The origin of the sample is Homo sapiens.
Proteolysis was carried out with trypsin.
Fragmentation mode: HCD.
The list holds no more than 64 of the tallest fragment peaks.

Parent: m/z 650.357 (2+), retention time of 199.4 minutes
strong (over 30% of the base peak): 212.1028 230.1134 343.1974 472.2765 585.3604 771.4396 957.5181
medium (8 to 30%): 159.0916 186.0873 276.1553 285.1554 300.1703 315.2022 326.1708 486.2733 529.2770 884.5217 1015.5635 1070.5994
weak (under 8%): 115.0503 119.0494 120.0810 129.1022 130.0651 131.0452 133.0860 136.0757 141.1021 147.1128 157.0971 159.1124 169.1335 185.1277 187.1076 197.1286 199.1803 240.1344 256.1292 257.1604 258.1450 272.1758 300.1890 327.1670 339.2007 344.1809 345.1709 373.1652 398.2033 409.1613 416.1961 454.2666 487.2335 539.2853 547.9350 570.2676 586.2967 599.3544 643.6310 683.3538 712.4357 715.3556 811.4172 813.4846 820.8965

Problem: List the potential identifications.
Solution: [Carbamyl]-SVLWWLPVEK
Posterior probability: 99%

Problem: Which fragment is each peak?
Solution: y1 (147.11), y2 (276.16), y4 (472.28), y5 (585.36), y6 (771.44), y7 (957.52), y8 (1070.60), b1 (131.05), b2 (230.11), b3 (343.20), b4 (529.28), b5 (715.36), y1-H2O (129.10), y2-H2O (258.15), y4-H2O (454.27), b2-H2O (212.10), a3 (315.20), internal PV-CO (169.13), internal PV (197.13), internal LW-CO (272.18), internal LW (300.17), internal PVE (326.17), internal WW-CO (345.17), internal WW (373.17), imm(W) (159.09)

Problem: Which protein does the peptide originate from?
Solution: Inactive C-alpha-formylglycine-generating enzyme 2 (SUMF2, Q8NBJ7), residues 114 to 123.

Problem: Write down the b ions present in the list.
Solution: b1, b2, b3, b4 and b5.